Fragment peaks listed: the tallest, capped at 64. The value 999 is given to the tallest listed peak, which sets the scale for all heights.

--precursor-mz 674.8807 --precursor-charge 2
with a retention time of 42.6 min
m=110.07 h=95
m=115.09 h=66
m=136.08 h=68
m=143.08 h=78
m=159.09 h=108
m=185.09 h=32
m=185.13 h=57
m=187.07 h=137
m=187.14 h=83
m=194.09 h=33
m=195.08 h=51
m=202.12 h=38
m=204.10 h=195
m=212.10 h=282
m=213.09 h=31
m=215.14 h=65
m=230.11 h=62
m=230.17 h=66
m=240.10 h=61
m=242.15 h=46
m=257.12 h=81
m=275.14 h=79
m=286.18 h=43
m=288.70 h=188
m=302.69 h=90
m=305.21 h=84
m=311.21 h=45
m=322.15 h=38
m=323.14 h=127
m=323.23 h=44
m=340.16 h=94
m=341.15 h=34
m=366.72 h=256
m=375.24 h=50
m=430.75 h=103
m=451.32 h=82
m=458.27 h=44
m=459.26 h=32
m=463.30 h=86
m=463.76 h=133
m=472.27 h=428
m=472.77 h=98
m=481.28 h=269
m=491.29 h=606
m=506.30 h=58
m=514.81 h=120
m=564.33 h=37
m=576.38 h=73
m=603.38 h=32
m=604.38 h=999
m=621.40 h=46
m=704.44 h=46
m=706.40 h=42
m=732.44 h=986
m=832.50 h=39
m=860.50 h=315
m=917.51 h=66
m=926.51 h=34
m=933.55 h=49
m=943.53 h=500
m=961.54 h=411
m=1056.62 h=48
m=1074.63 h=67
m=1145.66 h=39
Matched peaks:
y2: 204.10
y3: 275.14
b1: 491.29
b2: 604.38
b3: 732.44
b4: 860.50
b5: 961.54
b6: 1074.63
b7: 1145.66
y2-NH3: 187.07
y3-H2O: 257.12
b5-H2O: 943.53
b6-H2O: 1056.62
a1: 463.30
a2: 576.38
a3: 704.44
a4: 832.50
a5: 933.55
internal-AA-CO: 115.09
internal-AA: 143.08
internal-IA: 185.13
internal-TI-CO: 187.14
internal-QT-CO: 202.12
internal-QT-H2O: 212.10
internal-TI: 215.14
internal-QT: 230.11
internal-IQ: 242.15
internal-TIA: 286.18
Imm-W: 159.09
cleaved tag: 305.21
Likeliest peptide: (+304.21)-WIQQTIAAN
How sure: very high, 99%
Share of listed intensity explained: 66%
Cleavages seen: 7 of 8
Precursor neutral mass: 1347.747 Da
Peptide ends: one end was not made by the enzyme

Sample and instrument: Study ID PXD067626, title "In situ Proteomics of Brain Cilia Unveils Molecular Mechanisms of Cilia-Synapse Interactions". organism=Mus musculus. Conditions of this sample: extract: streptavidin-enriched biotinylated proteins; fraction: fraction 6. Proteins were proteolysed with trypsin. Fragmentation technique: HCD.